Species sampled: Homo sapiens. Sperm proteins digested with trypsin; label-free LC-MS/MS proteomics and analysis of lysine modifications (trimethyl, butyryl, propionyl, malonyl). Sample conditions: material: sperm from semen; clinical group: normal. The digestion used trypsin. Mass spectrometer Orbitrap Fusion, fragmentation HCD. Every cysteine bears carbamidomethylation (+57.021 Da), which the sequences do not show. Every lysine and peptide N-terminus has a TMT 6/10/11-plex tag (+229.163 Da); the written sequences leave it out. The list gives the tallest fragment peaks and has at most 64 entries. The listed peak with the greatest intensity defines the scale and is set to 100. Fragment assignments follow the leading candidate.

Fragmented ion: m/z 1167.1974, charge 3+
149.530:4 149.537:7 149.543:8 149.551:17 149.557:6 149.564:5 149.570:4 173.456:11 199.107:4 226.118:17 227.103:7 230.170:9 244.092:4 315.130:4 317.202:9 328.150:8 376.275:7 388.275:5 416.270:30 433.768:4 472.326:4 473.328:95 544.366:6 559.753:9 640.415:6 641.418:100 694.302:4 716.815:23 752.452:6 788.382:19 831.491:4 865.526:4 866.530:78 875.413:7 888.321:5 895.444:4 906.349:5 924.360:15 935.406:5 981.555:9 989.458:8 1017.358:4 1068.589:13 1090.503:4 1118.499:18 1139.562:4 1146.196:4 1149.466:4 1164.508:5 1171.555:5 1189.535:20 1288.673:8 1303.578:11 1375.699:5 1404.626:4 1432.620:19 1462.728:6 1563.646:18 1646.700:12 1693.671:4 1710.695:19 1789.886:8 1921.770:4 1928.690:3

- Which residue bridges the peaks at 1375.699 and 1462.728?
  Difference 87.029, in line with serine (S) (residue mass 87.032).

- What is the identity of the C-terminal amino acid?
  The residue is lysine (K).

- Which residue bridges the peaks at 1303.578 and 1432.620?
  The interval measures 129.042 and matches glutamate (E), residue mass 129.043.

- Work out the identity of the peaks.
  internal-PE-CO 199.107 | internal-PQ 226.118 | internal-PE 227.103 | intact tag 230.170 | internal-NE 244.092 | internal-NEA 315.130 | b1+ 317.202 | internal-PET 328.150 | y1+ 376.275 | a2+ 388.275 | b2+ 416.270 | y6++ 433.768 | y2+ 473.328 | y3+ 544.366 | y4+ 641.418 | y5-NH3+ 752.452 | b5+ 788.382 | y6+ 866.530 | b6+ 875.413 | y15++ 895.444 | y7+ 981.555 | b7+ 989.458 | y8+ 1068.589 | a8+ 1090.503 | b8+ 1118.499 | b9+ 1189.535 | y10+ 1288.673 | b10+ 1303.578 | y11+ 1375.699 | a11+ 1404.626 | b11+ 1432.620 | y12+ 1462.728 | b13-CH4SO+ 1646.700 | b13-NH3+ 1693.671 | b13+ 1710.695 | y15+ 1789.886

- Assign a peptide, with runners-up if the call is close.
  SVPCDSNEANEMM[+15.9949]PETSSGYSDPQPAPK
Match confidence: good
Next best: SVPCDSNEANEM[+15.9949]MPETSSGYSDPQPAPK [speculative]
Too few site-determining ions to place the modification firmly.

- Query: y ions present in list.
  y1, y2, y3, y4, y6, y7, y8, y10, y11, y12 and y15.

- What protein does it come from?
  Sperm protein associated with the nucleus on the X chromosome C (SPANXC, Q9NY87), residues 13 to 40; the same sequence is also encoded elsewhere (other genes: 1).